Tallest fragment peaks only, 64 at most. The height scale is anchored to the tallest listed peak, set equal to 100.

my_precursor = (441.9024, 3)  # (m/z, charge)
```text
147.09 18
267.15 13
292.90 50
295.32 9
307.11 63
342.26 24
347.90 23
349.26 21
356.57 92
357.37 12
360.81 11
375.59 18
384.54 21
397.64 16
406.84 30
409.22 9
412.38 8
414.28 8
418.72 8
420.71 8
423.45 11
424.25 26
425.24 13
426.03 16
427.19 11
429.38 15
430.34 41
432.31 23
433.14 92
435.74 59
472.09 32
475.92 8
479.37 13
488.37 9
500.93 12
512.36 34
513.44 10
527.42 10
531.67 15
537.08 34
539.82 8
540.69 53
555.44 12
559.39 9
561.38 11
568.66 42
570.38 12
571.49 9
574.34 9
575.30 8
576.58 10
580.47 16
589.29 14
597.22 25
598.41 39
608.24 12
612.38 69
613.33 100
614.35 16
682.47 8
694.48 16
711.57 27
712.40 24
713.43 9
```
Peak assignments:
147.09: y1+
307.11: b6++ or y5++
349.26: y3+
356.57: b7++ or y6++
488.37: b9++
512.36: y4+
513.44: y4+ isotope
570.38: y10++
589.29: b11++
612.38: b6+
613.33: y5+
614.35: y5+ isotope
Call: AIRDGVVTYSDK - 99%
Modified residues: none
Elemental formula: C57H94N16O20
Theoretical neutral mass: 1322.6830 Da
Observed mass: 1322.685 Da
Residues the ladder does not order: A1-I2, R3-V6, S10-D11

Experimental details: Species listed for the study: Bathymodiolus thermophilus and Bathymodiolus azoricus. The sample: material: gill tissue. The sample was digested using trypsin. Expect fragment mass errors of up to 0.5 m/z.